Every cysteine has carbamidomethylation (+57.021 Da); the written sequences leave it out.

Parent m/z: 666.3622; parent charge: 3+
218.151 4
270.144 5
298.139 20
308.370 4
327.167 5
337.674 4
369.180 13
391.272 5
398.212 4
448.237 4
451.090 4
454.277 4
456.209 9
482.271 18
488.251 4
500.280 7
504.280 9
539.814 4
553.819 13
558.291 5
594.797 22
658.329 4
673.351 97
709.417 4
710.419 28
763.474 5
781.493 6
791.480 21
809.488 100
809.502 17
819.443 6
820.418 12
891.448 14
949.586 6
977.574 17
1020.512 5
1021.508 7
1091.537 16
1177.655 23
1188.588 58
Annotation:
218.151 y2
298.139 int. PAE
327.167 int. PQT
448.237 y4
456.209 int. PQTE
482.271 b4-H2O
500.280 b4
553.819 b10²⁺
558.291 y5-H2O
594.797 y11²⁺
673.351 y6
710.419 b6
781.493 a7
791.480 b7-H2O
809.488 b7
820.418 y7
891.448 y8
949.586 a9
977.574 b9
1091.537 y10
1177.655 b11
1188.588 y11
What it could be: {"ETLRPIVPAEAFPQTEAK": "99%"}
Mods: none | Explained intensity: 83% | Protein match: Nitroreductase domain-containing protein (BruAb2_0725, Q577Q3) | Measured neutral mass: 1996.065 Da

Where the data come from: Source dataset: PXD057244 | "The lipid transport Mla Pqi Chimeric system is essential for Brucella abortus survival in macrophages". Organism: Brucella abortus. Experimental condition: material: cell lysate; extract: Strep-tag affinity pull-down of MpcA (MagStrep XT beads). The digestion used trypsin. Mass spectrometer: timsTOF Pro.